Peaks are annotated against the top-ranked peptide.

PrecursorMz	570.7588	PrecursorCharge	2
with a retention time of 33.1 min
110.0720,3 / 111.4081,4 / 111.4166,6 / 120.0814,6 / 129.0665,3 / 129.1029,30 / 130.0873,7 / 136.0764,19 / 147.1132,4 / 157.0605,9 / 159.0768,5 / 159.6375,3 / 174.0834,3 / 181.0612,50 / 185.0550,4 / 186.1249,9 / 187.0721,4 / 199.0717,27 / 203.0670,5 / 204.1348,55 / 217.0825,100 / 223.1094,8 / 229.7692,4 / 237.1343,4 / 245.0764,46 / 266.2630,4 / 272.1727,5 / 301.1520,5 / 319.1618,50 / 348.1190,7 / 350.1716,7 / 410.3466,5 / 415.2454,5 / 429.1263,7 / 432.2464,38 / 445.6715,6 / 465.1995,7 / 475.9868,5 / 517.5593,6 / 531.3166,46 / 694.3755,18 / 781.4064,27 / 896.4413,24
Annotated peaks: y1-H2O (129.10), y1-NH3 (130.09), Y immonium (136.08), y1 (147.11), int DS-H2O (185.06), y2-H2O (186.12), int DS (203.07), y2 (204.13), a2 (217.08), b2 (245.08), y3-H2O (301.15), y3 (319.16), int SYV (350.17), b4-H2O (429.13), y4 (432.25), int DSYV (465.20), y5 (531.32), y6 (694.38), y7 (781.41), y8 (896.44)
Top candidate: DEDSYVIN(deam)GK [0.99]
Elemental formula: C48H73N11O21
Calculated monoisotopic mass: 1139.4982 Da
Precursor error: +4.2 ppm
Explained intensity: 73%
Bonds covered: 8 of 9
Protein: Acyl-CoA dehydrogenase family member 11 (ACAD11, Q709F0)
Taxon: Homo sapiens
Precursor neutral mass: 1139.503 Da
Order taken from the database: D1-E2

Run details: Source organism: Homo sapiens. Digestion: trypsin. Which fragmentation method? HCD.